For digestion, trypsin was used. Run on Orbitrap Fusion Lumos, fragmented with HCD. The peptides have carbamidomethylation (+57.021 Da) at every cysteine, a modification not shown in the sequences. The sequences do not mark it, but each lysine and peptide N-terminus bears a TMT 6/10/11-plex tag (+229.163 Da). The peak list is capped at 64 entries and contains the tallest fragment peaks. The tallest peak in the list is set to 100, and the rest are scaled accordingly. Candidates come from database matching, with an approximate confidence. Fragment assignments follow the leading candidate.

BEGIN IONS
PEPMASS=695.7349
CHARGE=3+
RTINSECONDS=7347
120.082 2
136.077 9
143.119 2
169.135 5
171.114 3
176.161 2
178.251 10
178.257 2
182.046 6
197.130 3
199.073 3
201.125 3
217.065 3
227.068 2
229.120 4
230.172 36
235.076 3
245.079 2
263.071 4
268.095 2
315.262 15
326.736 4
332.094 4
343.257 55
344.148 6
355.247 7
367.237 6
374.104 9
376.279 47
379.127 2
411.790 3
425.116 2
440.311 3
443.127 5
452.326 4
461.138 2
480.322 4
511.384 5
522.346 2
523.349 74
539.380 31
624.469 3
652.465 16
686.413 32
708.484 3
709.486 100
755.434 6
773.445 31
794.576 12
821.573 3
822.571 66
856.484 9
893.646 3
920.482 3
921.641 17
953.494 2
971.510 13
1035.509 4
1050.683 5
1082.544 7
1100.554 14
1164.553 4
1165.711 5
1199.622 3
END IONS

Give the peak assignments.
imm. F 120.082
imm. Y 136.077
int(LG-CO) 143.119
int(PV-CO) 169.135
int(LG) 171.114
int(PV) 197.130
int(VE-CO) 201.125
int(M(ox)S-H2O) 217.065
int(EN(deam)-H2O) 227.068
int(VE) 229.120
cleaved tag 230.172
int(M(ox)S) 235.076
int(EN(deam)) 245.079
int(N(deam)M(ox)) 263.071
a1 315.262
b1 343.257
int(VEN(deam)) 344.148
int(PVLG) 367.237
y1 376.279
b2 440.311
int(PVLGL) 480.322
a3 511.384
y2 523.349
b3 539.380
a4 624.469
b4 652.465
y3 686.413
b5 709.486
y4-H2O 755.434
y4 773.445
a6 794.576
b6 822.571
y5-CH4SO 856.484
a7 893.646
y5 920.482
b7 921.641
y6-CH4SO 971.510
y6 1035.509
b8 1050.683
y7-CH4SO 1100.554
y7 1164.553
b9 1165.711
y8-CH4SO 1199.622

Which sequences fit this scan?
IPVLGLVEN(deam)M(ox)SYFK - confident, 99%

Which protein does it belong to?
Iron-sulfur cluster carrier protein (Dhaf_1985, B8FRB0), residues 199 to 212.

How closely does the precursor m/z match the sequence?
The deviation from the calculated m/z of 695.7284 is +9.4 ppm.

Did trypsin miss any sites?
The peptide contains none.